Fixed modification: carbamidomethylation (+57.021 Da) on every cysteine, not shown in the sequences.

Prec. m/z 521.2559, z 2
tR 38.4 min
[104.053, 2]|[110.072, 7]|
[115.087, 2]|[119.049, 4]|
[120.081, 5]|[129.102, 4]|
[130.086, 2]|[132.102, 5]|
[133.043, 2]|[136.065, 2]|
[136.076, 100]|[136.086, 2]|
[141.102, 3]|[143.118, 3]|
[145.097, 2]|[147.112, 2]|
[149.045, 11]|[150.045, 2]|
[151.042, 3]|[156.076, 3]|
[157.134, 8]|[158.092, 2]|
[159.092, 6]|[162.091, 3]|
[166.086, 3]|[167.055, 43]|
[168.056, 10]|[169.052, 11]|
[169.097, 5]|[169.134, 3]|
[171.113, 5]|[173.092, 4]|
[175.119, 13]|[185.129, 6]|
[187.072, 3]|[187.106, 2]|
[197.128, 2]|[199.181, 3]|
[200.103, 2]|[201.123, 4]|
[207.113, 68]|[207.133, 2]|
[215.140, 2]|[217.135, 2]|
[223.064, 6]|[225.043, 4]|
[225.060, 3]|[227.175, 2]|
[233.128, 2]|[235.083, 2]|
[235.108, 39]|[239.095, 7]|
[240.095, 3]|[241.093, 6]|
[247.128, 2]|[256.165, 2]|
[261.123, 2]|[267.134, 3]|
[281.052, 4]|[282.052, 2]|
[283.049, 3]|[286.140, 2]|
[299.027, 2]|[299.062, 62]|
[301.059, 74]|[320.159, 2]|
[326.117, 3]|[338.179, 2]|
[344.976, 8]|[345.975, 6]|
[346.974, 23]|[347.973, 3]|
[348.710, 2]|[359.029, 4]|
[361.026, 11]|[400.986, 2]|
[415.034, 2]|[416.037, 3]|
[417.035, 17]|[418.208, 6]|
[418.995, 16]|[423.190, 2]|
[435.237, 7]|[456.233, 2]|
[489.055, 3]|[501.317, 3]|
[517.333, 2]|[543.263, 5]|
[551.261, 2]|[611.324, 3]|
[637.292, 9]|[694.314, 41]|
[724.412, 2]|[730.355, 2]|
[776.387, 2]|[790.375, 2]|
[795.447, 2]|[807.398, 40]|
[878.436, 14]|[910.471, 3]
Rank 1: YALGDSPYR (very strong, 99%)
Modified residues: none; Precursor error: +4.4 ppm; Explained intensity: 40%; Cleavages seen: 7 of 8; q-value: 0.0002; Neutral mass: 1040.497 Da
Labelled peaks: [(136.076, "imm. Y"), (158.092, "y1-NH3"), (175.119, "y1"), (207.113, "a2"), (235.108, "b2"), (286.140, "internal LGD"), (338.179, "y2"), (418.208, "y3-NH3"), (435.237, "y3"), (637.292, "y5"), (694.314, "y6"), (790.375, "y7-NH3"), (807.398, "y7"), (878.436, "y8")]

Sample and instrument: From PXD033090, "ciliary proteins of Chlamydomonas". Sample: Chlamydomonas reinhardtii. Conditions of this sample: strain: 21gr (CC-1690, mt+); genotype: wild type; material: cilia. Enzyme: trypsin. Note that the data were acquired on Q Exactive HF with HCD fragmentation.